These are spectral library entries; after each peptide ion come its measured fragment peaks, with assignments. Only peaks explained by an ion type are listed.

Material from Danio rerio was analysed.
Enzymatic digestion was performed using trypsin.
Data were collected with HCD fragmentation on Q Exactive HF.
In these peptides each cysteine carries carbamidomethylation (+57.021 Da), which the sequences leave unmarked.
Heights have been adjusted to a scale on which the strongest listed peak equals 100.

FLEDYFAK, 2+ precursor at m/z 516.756
147.112;22 y1
233.165;100 a2
261.160;18 b2
643.308;17 y5
772.349;85 y6
Certainty: 0.98

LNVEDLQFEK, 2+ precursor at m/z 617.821
147.113;43 y1
211.108;42 b2-NH3
228.134;100 b2
423.227;30 y3
664.366;41 y5
908.436;53 y7
990.485;37 y8-NH3
1007.508;84 y8
Certainty: 0.99